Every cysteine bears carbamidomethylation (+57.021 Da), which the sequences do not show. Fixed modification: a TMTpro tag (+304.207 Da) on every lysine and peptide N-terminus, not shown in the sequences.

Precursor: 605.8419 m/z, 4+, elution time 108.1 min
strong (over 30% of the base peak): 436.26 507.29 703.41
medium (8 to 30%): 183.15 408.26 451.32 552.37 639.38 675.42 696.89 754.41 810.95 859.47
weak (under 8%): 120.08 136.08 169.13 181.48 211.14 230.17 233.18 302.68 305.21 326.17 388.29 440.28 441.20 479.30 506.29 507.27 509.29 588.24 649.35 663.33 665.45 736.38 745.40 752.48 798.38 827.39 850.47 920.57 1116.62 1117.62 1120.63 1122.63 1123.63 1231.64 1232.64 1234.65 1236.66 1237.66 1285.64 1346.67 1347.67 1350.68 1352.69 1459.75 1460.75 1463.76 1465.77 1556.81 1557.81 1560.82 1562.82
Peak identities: 183.15 = int PL-CO | 211.14 = int PL | 305.21 = cleaved tag | 326.17 = int PLD | 408.26 = a(1) | 436.26 = b(1) | 441.20 = int PLDD | 451.32 = y(1) | 479.30 = a(2) | 507.29 = b(2) | 552.37 = y(2) | 639.38 = y(9)++ | 665.45 = y(3) | 675.42 = a(4) | 696.89 = y(10)++ | 703.41 = b(4) | 745.40 = y(11)-H2O++ | 752.48 = y(4) | 754.41 = y(11)++ | 810.95 = y(12)++ | 850.47 = y(13)-H2O++ | 859.47 = y(13)++ | 920.57 = y(6)
Suggested sequence: MAPVPLDDSNRPASLTK 99%
Molecular formula: C93[13C]14H180N24[15N]4O32S
Monoisotopic mass: 2419.3390 Da
Explained intensity: 74%
Cleavages seen: 12 of 16
Measured neutral mass: 2419.338 Da

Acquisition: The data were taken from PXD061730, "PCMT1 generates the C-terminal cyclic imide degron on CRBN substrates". Species in the dataset: Homo sapiens and Mus musculus. Sample details: run type: fraction series; material: hippocampus; tmt channels: wild type and Crbn knockout mice (4 each); fraction: 14. The digesting enzyme was trypsin. Fragment spectra were generated by HCD and measured on Orbitrap Eclipse.